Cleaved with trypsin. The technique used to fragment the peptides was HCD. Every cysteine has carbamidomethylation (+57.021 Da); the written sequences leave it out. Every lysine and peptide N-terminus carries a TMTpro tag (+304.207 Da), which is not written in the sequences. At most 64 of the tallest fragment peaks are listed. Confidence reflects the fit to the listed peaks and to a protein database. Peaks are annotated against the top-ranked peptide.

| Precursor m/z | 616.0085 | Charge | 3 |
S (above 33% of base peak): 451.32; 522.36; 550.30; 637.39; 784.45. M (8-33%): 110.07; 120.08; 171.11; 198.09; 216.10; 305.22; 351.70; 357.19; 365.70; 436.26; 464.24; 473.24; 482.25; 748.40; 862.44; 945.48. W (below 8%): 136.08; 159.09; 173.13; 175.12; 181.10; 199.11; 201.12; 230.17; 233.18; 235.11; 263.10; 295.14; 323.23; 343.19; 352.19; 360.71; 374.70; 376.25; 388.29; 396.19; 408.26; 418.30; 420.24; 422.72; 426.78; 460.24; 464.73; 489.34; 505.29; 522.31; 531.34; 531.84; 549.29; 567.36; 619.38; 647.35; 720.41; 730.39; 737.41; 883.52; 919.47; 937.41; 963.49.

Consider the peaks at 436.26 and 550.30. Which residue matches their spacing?
For a gap of 114.04, the match is asparagine (N), with residue mass 114.04.

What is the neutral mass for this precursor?
1845.004 Da, calculated as (m/z − 1.00728) × 3.

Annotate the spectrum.
451.32 y1 +K, 522.36 y2 +A, 637.39 y3 +D, 784.45 y4 +F, 883.52 y5 +V, 436.26 b1 +M, 550.30 b2 +N, 647.35 b3 +P, 748.40 b4 +T, 862.44 b5 +N, 963.49 b6 +T, 619.38 y3-H2O, 730.39 b4-H2O, 945.48 b6-H2O, 408.26 a1, 522.31 a2, 720.41 a4, 171.11 PT-CO internal, 173.13 TV-CO internal, 181.10 PT-H2O internal, 198.09 TN-H2O internal, 199.11 PT internal, 201.12 TV internal, 216.10 TN internal, 235.11 FD-CO internal, 263.10 FD internal, 120.08 imm. F, 305.22 whole tag

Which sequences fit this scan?
MNPTNTVFDAK [0.99]

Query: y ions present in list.
y1, y2, y3, y4 and y5.

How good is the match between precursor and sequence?
Calculated m/z 616.0057 implies an error of +4.6 ppm.